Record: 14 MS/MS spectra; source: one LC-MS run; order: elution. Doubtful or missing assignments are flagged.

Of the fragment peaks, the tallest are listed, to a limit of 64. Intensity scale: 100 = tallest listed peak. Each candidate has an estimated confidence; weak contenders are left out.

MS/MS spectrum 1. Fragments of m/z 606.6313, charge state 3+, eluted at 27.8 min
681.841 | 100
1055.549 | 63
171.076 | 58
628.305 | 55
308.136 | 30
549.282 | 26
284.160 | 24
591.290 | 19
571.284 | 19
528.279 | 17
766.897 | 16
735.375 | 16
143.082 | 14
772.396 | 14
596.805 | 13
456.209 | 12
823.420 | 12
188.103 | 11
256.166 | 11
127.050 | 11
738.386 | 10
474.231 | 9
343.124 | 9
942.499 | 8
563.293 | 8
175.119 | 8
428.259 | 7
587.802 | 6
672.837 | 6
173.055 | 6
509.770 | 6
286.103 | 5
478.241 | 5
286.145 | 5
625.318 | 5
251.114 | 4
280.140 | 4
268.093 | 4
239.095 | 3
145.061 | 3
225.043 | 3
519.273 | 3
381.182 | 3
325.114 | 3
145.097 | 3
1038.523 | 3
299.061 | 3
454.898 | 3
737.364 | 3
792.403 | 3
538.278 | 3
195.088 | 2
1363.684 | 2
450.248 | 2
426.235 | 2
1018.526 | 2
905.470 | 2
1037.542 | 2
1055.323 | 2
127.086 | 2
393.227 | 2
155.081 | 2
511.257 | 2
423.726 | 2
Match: none found
Observed mass: 1816.872 Da

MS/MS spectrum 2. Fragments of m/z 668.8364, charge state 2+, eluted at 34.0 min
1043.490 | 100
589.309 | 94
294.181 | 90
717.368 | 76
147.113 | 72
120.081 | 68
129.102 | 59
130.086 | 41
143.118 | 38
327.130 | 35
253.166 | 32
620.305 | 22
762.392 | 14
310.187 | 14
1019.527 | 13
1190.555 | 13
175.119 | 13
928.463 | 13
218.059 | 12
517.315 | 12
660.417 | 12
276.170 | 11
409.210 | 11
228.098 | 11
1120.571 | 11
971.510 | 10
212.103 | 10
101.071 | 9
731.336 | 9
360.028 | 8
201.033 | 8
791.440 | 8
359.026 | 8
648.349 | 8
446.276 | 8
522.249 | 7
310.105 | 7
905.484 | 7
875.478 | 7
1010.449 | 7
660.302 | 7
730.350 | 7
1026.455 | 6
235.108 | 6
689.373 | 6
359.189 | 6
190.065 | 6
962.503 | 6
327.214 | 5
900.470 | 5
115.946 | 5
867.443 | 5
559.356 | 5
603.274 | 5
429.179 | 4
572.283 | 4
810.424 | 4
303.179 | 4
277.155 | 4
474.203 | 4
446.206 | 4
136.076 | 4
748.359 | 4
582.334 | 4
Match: [+57.0215]-LRFDQPNDFK - 0.70; alternatively something else - 0.30
Observed mass: 1335.658 Da
Interpreted peaks:
- immonium Q, 101.071
- immonium F, 120.081
- y(1)-H2O, 129.102
- y(1)-NH3, 130.086
- a(1), 143.118
- y(1), 147.113
- int(PN), 212.103
- y(2)-H2O, 276.170
- y(2)-NH3, 277.155
- y(2), 294.181
- b(2)-NH3, 310.187
- int(PND), 327.130
- b(2), 327.214
- b(5)^2, 359.189
- y(3), 409.210
- b(8)^2, 522.249
- b(4)-NH3, 572.283
- b(4), 589.309
- y(5)-NH3, 603.274
- y(5), 620.305
- a(5), 689.373
- b(5), 717.368
- y(6)-H2O, 730.350
- y(6)-NH3, 731.336
- y(6), 748.359
- a(7), 900.470
- b(7), 928.463
- y(8), 1010.449
- b(8)-NH3, 1026.455
- b(8), 1043.490
- b(9), 1190.555

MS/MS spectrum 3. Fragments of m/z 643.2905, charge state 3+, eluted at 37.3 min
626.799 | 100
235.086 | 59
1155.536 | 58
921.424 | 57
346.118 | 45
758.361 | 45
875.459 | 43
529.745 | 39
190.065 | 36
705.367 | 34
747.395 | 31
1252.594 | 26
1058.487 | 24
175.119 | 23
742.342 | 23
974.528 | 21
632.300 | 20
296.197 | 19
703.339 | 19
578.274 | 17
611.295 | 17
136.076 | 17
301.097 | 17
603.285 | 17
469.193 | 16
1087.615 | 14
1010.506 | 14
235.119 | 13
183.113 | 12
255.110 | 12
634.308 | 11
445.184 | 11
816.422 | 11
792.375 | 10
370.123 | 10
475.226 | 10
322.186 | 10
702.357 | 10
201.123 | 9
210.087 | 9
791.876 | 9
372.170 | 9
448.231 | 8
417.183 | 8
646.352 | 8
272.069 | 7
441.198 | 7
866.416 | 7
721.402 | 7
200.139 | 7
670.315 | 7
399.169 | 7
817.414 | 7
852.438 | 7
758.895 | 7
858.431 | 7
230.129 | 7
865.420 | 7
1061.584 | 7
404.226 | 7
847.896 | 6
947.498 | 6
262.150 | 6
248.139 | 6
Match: [+57.0215]-C[+57.0215]QVSGSPPHYFYWSR - 0.75; alternatively something else - 0.25
Observed mass: 1926.850 Da
Interpreted peaks:
- immonium Y, 136.076
- y(1), 175.119
- a(1), 190.065
- int(PH), 235.119
- y(2), 262.150
- b(2), 346.118
- b(3), 445.184
- y(3), 448.231
- y(7)^2, 529.745
- y(8)^2, 578.274
- y(4), 611.295
- y(9)^2, 626.799
- y(10)^2, 670.315
- y(12)^2, 742.342
- y(5), 758.361
- y(13)^2, 791.876
- y(13)^2 iso1, 792.375
- y(6), 921.424
- y(7), 1058.487
- y(8), 1155.536
- y(9), 1252.594

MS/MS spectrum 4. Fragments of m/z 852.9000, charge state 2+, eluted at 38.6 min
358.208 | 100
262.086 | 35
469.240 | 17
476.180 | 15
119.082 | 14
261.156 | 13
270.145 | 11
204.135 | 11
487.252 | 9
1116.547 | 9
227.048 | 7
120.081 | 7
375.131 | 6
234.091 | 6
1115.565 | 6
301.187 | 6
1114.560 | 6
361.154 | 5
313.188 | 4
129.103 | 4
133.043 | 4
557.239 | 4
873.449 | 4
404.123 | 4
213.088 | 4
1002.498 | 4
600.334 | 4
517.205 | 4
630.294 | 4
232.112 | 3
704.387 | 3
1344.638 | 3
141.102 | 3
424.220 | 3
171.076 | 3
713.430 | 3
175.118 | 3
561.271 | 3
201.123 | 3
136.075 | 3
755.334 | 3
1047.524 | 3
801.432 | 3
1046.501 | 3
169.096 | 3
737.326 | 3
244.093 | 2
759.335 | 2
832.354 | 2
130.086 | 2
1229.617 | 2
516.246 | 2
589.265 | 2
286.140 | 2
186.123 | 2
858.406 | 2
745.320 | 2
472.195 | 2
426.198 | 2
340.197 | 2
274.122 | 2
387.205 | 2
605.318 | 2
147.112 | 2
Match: TC[+57.0215]VDINEC[+57.0215]LLEPGK[+57.0215] - 0.25; alternatively TC[+57.0215]VDINEC[+57.0215]LLE[+57.0215]PGK - 0.05; alternatively something else - 0.70
Observed mass: 1703.785 Da
Interpreted peaks, assuming the first:
- immonium C(cam), 133.043
- y(1)-H2O, 186.123
- y(1), 204.135
- a(2), 234.091
- int(NE), 244.093
- y(2), 261.156
- b(2), 262.086
- int(C[+57.0215]L), 274.122
- y(3)-H2O, 340.197
- y(3), 358.208
- b(3), 361.154
- int(C[+57.0215]VD), 375.131
- int(C[+57.0215]LL), 387.205
- int(NEC[+57.0215]), 404.123
- y(4)-H2O, 469.240
- b(4), 476.180
- y(4), 487.252
- int(EC[+57.0215]LL), 516.246
- int(INEC[+57.0215]), 517.205
- a(5), 561.271
- b(5), 589.265
- y(5), 600.334
- b(7), 832.354
- y(7), 873.449
- y(8), 1002.498
- y(9), 1116.547
- y(10), 1229.617
- y(11), 1344.638

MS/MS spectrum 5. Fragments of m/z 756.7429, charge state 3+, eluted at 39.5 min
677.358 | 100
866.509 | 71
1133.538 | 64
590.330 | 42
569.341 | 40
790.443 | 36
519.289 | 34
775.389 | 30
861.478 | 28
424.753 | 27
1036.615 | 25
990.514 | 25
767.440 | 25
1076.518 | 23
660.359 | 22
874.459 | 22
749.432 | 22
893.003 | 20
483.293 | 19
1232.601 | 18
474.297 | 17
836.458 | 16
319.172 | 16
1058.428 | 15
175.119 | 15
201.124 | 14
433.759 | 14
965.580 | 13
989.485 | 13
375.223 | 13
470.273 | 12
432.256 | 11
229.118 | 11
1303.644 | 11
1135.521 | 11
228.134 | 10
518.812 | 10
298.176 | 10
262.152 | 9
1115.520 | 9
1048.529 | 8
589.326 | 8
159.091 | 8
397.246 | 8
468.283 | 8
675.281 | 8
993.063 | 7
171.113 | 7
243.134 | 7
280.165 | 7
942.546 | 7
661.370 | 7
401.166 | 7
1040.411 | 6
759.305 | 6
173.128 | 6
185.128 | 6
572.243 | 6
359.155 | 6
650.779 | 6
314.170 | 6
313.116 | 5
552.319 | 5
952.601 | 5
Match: KQNVVPTVVAVGSDVDADVLS[+27.9949]K - 0.90
Share of listed intensity explained: 57%; Observed mass: 2267.207 Da
Interpreted peaks:
- int(VA), 171.113
- int(TV-CO), 173.128
- int(TV), 201.124
- int(AVG), 228.134
- int(LS[+27.9949]), 229.118
- int(VPT-H2O), 280.165
- int(VPT), 298.176
- int(VGSD), 359.155
- y(3), 375.223
- int(VVPT), 397.246
- int(DVDA), 401.166
- b(8)-H2O^2, 424.753
- b(8)^2, 433.759
- int(PTVVA), 468.283
- b(4), 470.273
- y(4), 474.297
- b(9)^2, 483.293
- b(10)^2, 518.812
- b(5)-NH3, 552.319
- b(5), 569.341
- y(5), 589.326
- y(6), 660.359
- b(7)-H2O, 749.432
- b(7), 767.440
- y(7), 775.389
- b(8), 866.509
- y(8), 874.459
- b(9), 965.580
- y(9), 989.485
- b(10), 1036.615
- y(10), 1076.518
- y(11)-H2O, 1115.520
- y(11), 1133.538
- y(12), 1232.601
- y(13), 1303.644

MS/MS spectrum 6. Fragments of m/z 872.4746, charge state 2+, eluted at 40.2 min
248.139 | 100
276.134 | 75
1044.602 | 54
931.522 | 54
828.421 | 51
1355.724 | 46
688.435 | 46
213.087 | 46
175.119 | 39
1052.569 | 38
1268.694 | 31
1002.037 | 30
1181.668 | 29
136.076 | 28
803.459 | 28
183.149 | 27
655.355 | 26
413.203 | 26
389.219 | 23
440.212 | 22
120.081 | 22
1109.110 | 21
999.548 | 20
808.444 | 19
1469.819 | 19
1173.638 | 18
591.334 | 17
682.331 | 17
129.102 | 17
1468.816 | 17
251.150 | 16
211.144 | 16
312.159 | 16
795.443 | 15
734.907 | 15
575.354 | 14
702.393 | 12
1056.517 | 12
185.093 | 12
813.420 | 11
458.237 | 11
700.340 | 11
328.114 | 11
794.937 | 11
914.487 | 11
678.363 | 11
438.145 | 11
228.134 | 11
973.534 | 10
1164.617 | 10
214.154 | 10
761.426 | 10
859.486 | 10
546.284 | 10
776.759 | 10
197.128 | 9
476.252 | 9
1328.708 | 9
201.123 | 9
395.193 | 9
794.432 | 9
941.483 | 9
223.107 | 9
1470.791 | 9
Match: [+57.0215]-AFLSSHLQDLSTIVR - 0.80; alternatively something else - 0.20
Observed mass: 1742.935 Da
Interpreted peaks:
- immonium F, 120.081
- y(1), 175.119
- int(LS), 201.123
- a(2), 248.139
- int(HL), 251.150
- b(2), 276.134
- b(3), 389.219
- b(4)-H2O, 458.237
- b(4), 476.252
- y(5), 575.354
- y(10)^2, 591.334
- y(12)^2, 678.363
- b(6)-H2O, 682.331
- y(6), 688.435
- b(6), 700.340
- y(13)^2, 734.907
- y(7), 803.459
- y(14)^2, 808.444
- b(7), 813.420
- y(8)-NH3, 914.487
- y(8), 931.522
- b(8), 941.483
- y(9), 1044.602
- b(9), 1056.517
- y(10), 1181.668
- y(11), 1268.694
- y(12), 1355.724
- y(13), 1468.816
- y(13) iso1, 1469.819

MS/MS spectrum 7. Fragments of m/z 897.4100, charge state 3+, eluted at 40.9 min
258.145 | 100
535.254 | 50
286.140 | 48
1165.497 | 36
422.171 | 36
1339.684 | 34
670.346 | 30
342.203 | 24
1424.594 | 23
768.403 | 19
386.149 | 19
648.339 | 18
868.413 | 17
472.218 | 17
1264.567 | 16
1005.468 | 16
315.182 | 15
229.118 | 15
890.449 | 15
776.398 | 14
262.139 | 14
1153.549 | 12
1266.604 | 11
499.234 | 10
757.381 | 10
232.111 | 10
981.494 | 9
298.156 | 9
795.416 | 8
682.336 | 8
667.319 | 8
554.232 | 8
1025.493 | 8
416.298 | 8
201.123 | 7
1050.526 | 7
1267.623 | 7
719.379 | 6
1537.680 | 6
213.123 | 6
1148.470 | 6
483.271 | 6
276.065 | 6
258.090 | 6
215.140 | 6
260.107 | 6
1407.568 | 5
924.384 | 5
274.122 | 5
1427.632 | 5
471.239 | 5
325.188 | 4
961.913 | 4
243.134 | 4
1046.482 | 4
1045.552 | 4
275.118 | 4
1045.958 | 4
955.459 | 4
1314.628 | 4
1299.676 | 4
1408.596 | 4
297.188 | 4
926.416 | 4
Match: [+57.0215]-DIWKPAPC[+57.0215]QIC[+57.0215]VC[+57.0215]DNGAILC[+57.0215]DK - 0.65; alternatively something else - 0.35
Observed mass: 2689.208 Da
Interpreted peaks:
- int(C[+57.0215]V-CO), 232.111
- int(PC[+57.0215]), 258.090
- a(2), 258.145
- int(C[+57.0215]V), 260.107
- y(2), 262.139
- int(IC[+57.0215]), 274.122
- int(C[+57.0215]D), 276.065
- b(2), 286.140
- int(WK), 315.182
- int(PC[+57.0215]Q), 386.149
- y(3), 422.171
- b(3), 472.218
- int(WKPA), 483.271
- int(PC[+57.0215]QI), 499.234
- y(4), 535.254
- y(5), 648.339
- int(PAPC[+57.0215]QI), 667.319
- y(6), 719.379
- b(6), 768.403
- y(7), 776.398
- y(8), 890.449
- y(16)^2, 961.913
- y(9), 1005.468
- b(8), 1025.493
- y(18)^2, 1045.958
- y(10)-NH3, 1148.470
- b(9), 1153.549
- y(10), 1165.497
- y(11), 1264.567
- y(12)-NH3, 1407.568
- y(12), 1424.594
- y(13), 1537.680

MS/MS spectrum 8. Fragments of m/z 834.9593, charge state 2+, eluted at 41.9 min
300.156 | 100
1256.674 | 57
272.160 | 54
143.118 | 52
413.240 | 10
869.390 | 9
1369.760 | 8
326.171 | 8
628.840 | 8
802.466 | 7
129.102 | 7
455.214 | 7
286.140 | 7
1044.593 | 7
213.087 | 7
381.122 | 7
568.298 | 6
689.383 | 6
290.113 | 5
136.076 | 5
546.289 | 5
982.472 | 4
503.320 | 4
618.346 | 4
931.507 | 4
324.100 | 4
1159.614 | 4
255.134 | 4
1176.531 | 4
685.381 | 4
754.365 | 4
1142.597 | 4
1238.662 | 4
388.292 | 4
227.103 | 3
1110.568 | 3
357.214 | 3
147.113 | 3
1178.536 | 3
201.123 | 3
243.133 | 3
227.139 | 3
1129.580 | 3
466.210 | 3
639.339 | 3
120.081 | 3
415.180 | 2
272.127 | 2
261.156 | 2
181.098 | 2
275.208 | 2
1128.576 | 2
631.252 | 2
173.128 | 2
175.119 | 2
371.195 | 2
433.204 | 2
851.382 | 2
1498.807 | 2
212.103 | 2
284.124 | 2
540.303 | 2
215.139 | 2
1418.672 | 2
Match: [+57.0215]-LEIPDLELADDLKK - 0.80; alternatively something else - 0.20
Observed mass: 1667.904 Da
Interpreted peaks:
- y(1)-H2O, 129.102
- a(1), 143.118
- y(1), 147.113
- int(PD), 213.087
- int(EI-CO), 215.139
- int(EI), 243.133
- a(2), 272.160
- y(2), 275.208
- b(2), 300.156
- int(IPD), 326.171
- int(DLK), 357.214
- y(3), 388.292
- b(3), 413.240
- int(LADD), 415.180
- int(EIPD), 455.214
- y(4), 503.320
- int(PDLEL), 568.298
- y(5), 618.346
- y(11)^2, 628.840
- int(PDLELA), 639.339
- y(12)^2, 685.381
- y(6), 689.383
- y(7), 802.466
- y(8), 931.507
- y(9), 1044.593
- y(10)-NH3, 1142.597
- y(10), 1159.614
- y(11)-H2O, 1238.662
- y(11), 1256.674
- y(12), 1369.760
- y(13), 1498.807

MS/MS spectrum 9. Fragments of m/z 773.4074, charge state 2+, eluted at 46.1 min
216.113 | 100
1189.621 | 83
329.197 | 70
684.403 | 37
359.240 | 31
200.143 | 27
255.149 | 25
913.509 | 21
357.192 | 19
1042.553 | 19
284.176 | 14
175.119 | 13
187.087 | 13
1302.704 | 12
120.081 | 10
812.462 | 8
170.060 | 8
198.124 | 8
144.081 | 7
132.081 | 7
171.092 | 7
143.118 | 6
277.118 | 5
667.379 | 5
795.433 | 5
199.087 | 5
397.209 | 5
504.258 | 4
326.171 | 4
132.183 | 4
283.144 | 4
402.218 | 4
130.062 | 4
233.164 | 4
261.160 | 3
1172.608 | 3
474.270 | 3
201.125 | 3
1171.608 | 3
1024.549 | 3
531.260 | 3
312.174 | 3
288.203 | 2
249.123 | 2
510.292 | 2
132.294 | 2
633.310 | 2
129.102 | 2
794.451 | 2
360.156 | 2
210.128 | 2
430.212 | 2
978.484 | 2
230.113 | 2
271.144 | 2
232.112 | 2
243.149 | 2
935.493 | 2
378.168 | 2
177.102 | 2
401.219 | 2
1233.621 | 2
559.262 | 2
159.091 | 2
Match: [+57.0215]-WIFETQPLDAIR - 0.80; alternatively something else - 0.20
Observed mass: 1544.800 Da
Interpreted peaks:
- immonium F, 120.081
- immonium W, 159.091
- y(1), 175.119
- a(1), 216.113
- int(TQ), 230.113
- int(IF-CO), 233.164
- int(FE-CO), 249.123
- int(IF), 261.160
- int(FE), 277.118
- y(2), 288.203
- int(PLD), 326.171
- a(2), 329.197
- b(2), 357.192
- y(3), 359.240
- int(FET-H2O), 360.156
- int(FET), 378.168
- int(PLDA), 397.209
- y(4), 474.270
- b(3), 504.258
- int(PLDAI), 510.292
- y(6)-NH3, 667.379
- y(6), 684.403
- y(7)-H2O, 794.451
- y(7)-NH3, 795.433
- y(7), 812.462
- y(8), 913.509
- y(9)-H2O, 1024.549
- y(9), 1042.553
- y(10)-H2O, 1171.608
- y(10)-H2O iso1, 1172.608
- y(10), 1189.621
- y(11), 1302.704

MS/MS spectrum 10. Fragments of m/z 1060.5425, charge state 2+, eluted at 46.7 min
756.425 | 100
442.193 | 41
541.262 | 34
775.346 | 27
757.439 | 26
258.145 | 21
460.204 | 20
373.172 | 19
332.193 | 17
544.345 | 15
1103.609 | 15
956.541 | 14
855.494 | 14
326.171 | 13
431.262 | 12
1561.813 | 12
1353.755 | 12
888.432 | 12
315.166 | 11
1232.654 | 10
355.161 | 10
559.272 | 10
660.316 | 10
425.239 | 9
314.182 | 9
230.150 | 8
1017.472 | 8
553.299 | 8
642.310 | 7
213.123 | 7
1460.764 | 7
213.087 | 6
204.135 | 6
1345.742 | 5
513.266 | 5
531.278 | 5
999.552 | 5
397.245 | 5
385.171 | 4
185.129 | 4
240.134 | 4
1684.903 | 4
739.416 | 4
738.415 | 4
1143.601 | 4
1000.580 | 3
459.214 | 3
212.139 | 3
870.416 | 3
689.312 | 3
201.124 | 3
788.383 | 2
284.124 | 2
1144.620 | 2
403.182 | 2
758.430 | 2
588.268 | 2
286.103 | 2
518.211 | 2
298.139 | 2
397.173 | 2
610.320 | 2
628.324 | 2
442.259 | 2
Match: [+57.0215]-VTDSVTDLEFTVPDLVQGK - 0.75; alternatively something else - 0.25
Observed mass: 2119.070 Da
Interpreted peaks:
- int(VT), 201.124
- y(2), 204.135
- int(PD), 213.087
- a(2), 230.150
- b(2)-H2O, 240.134
- b(2), 258.145
- y(3)-H2O, 314.182
- y(3)-NH3, 315.166
- int(PDL), 326.171
- y(3), 332.193
- b(3)-H2O, 355.161
- b(3), 373.172
- int(TDSV), 403.182
- int(VPDL), 425.239
- y(4), 431.262
- b(4)-H2O, 442.193
- b(4), 460.204
- a(5), 531.278
- b(5)-H2O, 541.262
- y(5), 544.345
- int(PDLVQ), 553.299
- b(5), 559.272
- int(PDLVQG), 610.320
- b(6)-H2O, 642.310
- b(6), 660.316
- y(7)-H2O, 738.415
- y(7), 756.425
- b(7), 775.346
- y(8), 855.494
- b(8)-H2O, 870.416
- b(8), 888.432
- y(9), 956.541
- b(9), 1017.472
- y(10), 1103.609
- y(11), 1232.654
- y(12), 1345.742
- y(13), 1460.764
- y(14), 1561.813

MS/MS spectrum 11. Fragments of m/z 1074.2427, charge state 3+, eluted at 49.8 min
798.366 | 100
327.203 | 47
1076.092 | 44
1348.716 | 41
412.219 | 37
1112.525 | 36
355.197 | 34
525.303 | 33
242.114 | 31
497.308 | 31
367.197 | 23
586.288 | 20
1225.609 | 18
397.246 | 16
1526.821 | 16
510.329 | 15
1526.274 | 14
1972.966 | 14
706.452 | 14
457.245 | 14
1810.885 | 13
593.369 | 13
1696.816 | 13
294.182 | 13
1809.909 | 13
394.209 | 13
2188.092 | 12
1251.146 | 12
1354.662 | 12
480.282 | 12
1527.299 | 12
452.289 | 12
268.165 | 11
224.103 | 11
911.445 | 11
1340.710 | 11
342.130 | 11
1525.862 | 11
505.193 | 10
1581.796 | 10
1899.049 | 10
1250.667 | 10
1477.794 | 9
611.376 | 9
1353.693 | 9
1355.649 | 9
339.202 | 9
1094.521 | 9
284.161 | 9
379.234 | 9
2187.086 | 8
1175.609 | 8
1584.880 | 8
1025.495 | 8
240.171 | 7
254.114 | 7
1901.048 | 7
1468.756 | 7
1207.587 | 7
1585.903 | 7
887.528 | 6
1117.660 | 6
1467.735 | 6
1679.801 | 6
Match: [+57.0215]-LPSGLPVSLLTLYLDNNKISNIPDEYFK - 0.75; alternatively something else - 0.25
Observed mass: 3219.706 Da
Interpreted peaks:
- int(PSG-H2O), 224.103
- a(2), 240.171
- int(PSG), 242.114
- b(2), 268.165
- int(PVS), 284.161
- y(2), 294.182
- a(3), 327.203
- int(PDE), 342.130
- b(3), 355.197
- b(4)-H2O, 394.209
- int(LPVS), 397.246
- b(4), 412.219
- y(3), 457.245
- a(5), 497.308
- int(PDEY), 505.193
- int(PVSLL), 510.329
- b(5), 525.303
- y(4), 586.288
- int(PVSLLT), 611.376
- y(6), 798.366
- y(7), 911.445
- y(8), 1025.495
- y(9)-H2O, 1094.521
- y(9), 1112.525
- b(11)-H2O, 1117.660
- y(10), 1225.609
- y(23)^2, 1348.716
- y(11), 1353.693
- y(12), 1467.735
- y(26)-NH3^2, 1468.756
- y(13), 1581.796
- y(14)-NH3, 1679.801
- y(14), 1696.816
- y(15), 1809.909
- y(16), 1972.966
- y(18), 2187.086
- y(18) iso1, 2188.092

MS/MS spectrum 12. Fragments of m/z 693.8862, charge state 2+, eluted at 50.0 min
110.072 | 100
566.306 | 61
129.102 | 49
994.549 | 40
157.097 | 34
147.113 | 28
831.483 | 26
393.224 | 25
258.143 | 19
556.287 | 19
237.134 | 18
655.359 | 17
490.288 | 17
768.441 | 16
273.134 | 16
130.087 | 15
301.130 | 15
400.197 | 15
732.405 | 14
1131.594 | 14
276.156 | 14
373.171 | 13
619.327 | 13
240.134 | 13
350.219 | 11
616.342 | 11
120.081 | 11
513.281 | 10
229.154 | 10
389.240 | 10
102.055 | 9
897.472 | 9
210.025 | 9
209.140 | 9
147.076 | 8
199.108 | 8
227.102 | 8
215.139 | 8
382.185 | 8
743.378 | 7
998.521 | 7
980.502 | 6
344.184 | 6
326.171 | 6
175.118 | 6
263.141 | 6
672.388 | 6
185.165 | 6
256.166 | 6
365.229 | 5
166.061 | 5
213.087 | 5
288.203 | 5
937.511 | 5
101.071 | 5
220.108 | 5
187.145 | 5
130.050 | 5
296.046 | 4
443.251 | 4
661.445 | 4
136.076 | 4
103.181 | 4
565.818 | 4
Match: [+43.0058]-IVHYVIETLEK - 0.90
Share of listed intensity explained: 77%; Observed mass: 1385.758 Da
Interpreted peaks:
- immonium E, 102.055
- immonium H, 110.072
- a(1), 129.102
- y(1)-NH3, 130.087
- immonium Y, 136.076
- y(1), 147.113
- b(1), 157.097
- int(TL-CO), 187.145
- int(VH-CO), 209.140
- int(TL), 215.139
- int(VH), 237.134
- b(2), 256.166
- y(2)-H2O, 258.143
- int(YV), 263.141
- int(HY-CO), 273.134
- y(2), 276.156
- int(HY), 301.130
- int(IET-H2O), 326.171
- int(IET), 344.184
- a(3), 365.229
- y(3), 389.240
- b(3), 393.224
- int(VHY), 400.197
- int(VIET), 443.251
- y(4), 490.288
- int(HYVI), 513.281
- b(4), 556.287
- y(9)^2, 566.306
- y(5), 619.327
- b(5), 655.359
- y(6), 732.405
- b(6), 768.441
- y(7), 831.483
- y(8), 994.549
- b(8), 998.521
- y(9), 1131.594

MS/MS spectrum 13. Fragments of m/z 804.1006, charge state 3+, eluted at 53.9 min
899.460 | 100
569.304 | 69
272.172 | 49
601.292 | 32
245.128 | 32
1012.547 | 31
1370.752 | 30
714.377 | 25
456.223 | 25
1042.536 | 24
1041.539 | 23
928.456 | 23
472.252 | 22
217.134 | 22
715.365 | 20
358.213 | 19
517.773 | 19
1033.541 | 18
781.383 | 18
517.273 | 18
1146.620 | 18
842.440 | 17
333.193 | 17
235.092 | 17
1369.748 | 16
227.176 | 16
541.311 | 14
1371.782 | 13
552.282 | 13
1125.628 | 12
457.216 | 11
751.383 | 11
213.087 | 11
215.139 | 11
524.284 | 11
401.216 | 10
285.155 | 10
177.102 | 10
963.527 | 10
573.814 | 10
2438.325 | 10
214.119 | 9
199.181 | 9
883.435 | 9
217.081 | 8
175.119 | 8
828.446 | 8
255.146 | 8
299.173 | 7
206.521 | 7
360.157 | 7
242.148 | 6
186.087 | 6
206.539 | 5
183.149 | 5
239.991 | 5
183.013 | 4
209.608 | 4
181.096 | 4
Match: [+57.0215]-VGAGNLPDFLPFLLGQIEAEPR - 0.75; alternatively something else - 0.25
Observed mass: 2409.280 Da
Interpreted peaks:
- y(1), 175.119
- int(GQ), 186.087
- int(LL-CO), 199.181
- int(PD), 213.087
- b(2), 214.119
- int(PF-CO), 217.134
- int(LL), 227.176
- int(QI), 242.148
- int(PF), 245.128
- y(2)-NH3, 255.146
- y(2), 272.172
- b(3), 285.155
- int(LGQ), 299.173
- int(FLP), 358.213
- int(PDF), 360.157
- y(3), 401.216
- b(5), 456.223
- y(4), 472.252
- a(6), 541.311
- b(6)-NH3, 552.282
- b(6), 569.304
- y(5), 601.292
- y(6), 714.377
- b(8), 781.383
- y(7), 842.440
- y(8), 899.460
- b(9), 928.456
- y(9), 1012.547
- b(10), 1041.539
- b(10) iso1, 1042.536
- y(10), 1125.628
- y(12), 1369.748

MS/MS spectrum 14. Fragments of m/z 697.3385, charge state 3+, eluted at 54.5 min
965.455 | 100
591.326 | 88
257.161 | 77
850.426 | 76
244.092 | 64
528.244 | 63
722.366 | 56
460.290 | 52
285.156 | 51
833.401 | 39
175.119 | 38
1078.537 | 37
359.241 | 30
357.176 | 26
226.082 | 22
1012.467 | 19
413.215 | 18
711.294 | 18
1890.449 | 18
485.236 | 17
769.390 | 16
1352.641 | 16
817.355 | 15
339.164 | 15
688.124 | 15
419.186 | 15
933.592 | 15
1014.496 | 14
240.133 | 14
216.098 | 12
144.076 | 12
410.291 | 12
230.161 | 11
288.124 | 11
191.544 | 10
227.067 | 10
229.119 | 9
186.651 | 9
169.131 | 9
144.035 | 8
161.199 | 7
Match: [+57.0215]-NLQDLQNEIDQMMTALR - 0.70; alternatively something else - 0.30
Observed mass: 2088.994 Da
Interpreted peaks:
- a(1), 144.076
- y(1), 175.119
- int(QD-CO), 216.098
- int(DL), 229.119
- int(QD), 244.092
- a(2), 257.161
- b(2), 285.156
- int(LQD), 357.176
- y(3), 359.241
- b(3), 413.215
- y(4), 460.290
- int(QDLQ), 485.236
- b(4), 528.244
- y(5), 591.326
- y(6), 722.366
- b(6), 769.390
- y(7)-NH3, 833.401
- y(7), 850.426
- y(8), 965.455
- b(8), 1012.467
- y(9), 1078.537

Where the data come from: Sample from Sus scrofa domesticus. Decellularized porcine heart extracellular matrix (HEM) hydrogel, used as a scaffold for engineered human cardiac tissues, was profiled by bottom-up proteomics. The design tests reproducibility across production batches from one donor (A#1–A#3) and across different donor hearts (A, B, C). The peptides come from proteins digested with trypsin. Precursors were fragmented using HCD; instrument: Q Exactive HF.